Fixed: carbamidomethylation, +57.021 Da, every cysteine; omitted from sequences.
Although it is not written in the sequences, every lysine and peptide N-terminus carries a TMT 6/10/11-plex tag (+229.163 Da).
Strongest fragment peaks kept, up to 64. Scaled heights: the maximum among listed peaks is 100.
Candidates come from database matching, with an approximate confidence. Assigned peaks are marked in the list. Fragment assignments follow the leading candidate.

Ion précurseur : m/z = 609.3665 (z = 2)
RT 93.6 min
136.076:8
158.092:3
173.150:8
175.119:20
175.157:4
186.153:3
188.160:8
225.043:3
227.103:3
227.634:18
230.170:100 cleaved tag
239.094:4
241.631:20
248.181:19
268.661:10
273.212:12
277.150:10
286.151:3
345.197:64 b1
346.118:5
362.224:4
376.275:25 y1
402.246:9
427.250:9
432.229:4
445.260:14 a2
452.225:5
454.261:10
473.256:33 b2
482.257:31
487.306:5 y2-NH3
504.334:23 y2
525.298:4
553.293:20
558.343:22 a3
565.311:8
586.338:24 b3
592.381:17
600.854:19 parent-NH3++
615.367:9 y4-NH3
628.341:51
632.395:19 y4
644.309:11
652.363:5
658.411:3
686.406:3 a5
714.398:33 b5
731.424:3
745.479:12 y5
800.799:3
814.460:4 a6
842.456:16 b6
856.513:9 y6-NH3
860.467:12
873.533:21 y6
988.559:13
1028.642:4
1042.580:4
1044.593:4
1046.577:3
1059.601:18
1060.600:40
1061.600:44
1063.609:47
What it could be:
#1 DQIAGQK: very likely
Elemental formula: C47[13C]8H94N12[15N]2O16
Calculated mass: 1216.7181 Da
Explained intensity: 46%
Protein match: Golgin subfamily A member 5 (GOLGA5, Q8TBA6)
Residues: 519-525
Termini: one end was not made by the enzyme
Stretches of unproven order: A4-G5

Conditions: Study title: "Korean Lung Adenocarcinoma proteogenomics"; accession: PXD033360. Species sampled: Homo sapiens. Recorded for this sample: material: lung tissue; clinical group: never-smoker lung adenocarcinoma without EGFR or ALK alteration; extract: tryptic peptides, high-pH reversed-phase fraction, global proteome; fraction: 12. Proteolysis was carried out with trypsin. Measured on Q Exactive (HCD).